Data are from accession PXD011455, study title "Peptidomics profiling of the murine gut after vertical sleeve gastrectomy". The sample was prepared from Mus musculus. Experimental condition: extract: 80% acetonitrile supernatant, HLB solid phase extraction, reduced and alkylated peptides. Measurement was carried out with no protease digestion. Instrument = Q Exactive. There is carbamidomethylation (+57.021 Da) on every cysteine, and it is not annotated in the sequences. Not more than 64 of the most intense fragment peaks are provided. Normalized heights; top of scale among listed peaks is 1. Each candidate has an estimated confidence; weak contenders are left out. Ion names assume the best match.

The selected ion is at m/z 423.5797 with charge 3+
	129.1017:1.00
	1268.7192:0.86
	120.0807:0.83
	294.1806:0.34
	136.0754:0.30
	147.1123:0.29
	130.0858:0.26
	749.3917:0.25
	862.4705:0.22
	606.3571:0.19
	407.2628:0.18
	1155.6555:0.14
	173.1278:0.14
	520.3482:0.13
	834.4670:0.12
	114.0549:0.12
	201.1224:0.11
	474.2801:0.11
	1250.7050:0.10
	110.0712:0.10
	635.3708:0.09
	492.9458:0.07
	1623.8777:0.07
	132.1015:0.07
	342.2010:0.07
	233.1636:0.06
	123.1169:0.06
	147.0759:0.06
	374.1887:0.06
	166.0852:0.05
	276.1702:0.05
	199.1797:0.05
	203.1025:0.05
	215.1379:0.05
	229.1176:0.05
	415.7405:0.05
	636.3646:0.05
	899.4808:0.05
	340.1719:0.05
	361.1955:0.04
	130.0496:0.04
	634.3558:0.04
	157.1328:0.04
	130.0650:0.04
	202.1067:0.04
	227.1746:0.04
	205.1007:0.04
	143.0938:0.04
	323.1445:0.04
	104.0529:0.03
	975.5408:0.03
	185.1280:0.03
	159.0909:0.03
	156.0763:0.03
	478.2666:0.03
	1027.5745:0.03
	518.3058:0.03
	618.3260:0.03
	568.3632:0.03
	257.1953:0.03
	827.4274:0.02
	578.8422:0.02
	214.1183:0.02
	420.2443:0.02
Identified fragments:
y1: 147.11
y2: 294.18
y3: 407.26
y4: 520.35
y5: 635.37
y7: 899.48
y8: 1027.57
y9: 1155.66
b1: 114.05
b5: 634.36
b6: 749.39
b7: 862.47
b8: 975.54
y1-H2O: 129.10
y1-NH3: 130.09
y2-H2O: 276.17
a5: 606.36
a7: 834.47
parent: 1268.72
int. LL-CO: 199.18
int. DL-CO: 201.12
int. LL: 227.17
int. DL: 229.12
int. KK: 257.20
int. DLL: 342.20
immonium F: 120.08
immonium Y: 136.08
Peptide call: (+42.01)-AKKTYDLLFK, 99%
PTMs: acetylation on the N-terminus; Error: -0.3 ppm; Source protein: Ras-related protein Rab-10 (Rab10, P61027); Location: 2-11; Species: Mus musculus; Residues whose order the peaks leave open: T4-Y5